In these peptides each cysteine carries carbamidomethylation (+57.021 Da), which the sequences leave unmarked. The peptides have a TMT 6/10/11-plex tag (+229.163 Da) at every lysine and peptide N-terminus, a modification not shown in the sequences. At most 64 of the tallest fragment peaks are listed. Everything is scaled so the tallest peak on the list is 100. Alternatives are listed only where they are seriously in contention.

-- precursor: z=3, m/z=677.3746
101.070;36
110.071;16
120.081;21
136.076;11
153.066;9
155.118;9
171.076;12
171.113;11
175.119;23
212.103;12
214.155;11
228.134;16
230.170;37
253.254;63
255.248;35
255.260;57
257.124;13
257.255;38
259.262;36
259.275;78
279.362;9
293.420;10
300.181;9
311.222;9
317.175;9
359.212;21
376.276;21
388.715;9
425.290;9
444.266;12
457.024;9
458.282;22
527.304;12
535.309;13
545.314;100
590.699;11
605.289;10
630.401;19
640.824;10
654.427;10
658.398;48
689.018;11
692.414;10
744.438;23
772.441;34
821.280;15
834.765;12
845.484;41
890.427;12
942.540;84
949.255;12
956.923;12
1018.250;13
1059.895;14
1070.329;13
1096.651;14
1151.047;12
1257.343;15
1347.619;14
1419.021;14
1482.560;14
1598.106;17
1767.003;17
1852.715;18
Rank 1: EVSINTSQPTTNIQIR [99%]
Species: Mytilus galloprovincialis | Order taken from the database: T6-Q8, T11-I15
Matched peaks: {"101.070": "imm. Q", "175.119": "y(1)", "230.170": "tag ion", "359.212": "b(1)", "458.282": "b(2)", "527.304": "b(3)-H2O", "545.314": "b(3)", "630.401": "a(4)", "658.398": "b(4)", "744.438": "y(6)", "772.441": "b(5)", "845.484": "y(7)", "942.540": "y(8)"}

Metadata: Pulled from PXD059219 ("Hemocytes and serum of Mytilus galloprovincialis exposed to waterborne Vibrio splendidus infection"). organism=Mytilus galloprovincialis. Hemolymph pools centrifuged into hemocytes and serum; urea/thiourea/CHAPS lysis, acetone precipitation, TCEP/IAA, trypsin digestion; TMT-10plex labelling (5 control, 5 infected), high-pH reversed-phase fractionation into 8 fractions; nanoLC-MS/MS on LTQ-Orbitrap Elite. Experimental condition: run type: fraction series; material: hemocytes; tmt mix: 5 control and 5 Vibrio splendidus infected pools; fraction: high pH fraction 4. The digesting enzyme was trypsin. Which instrument? LTQ Orbitrap Elite.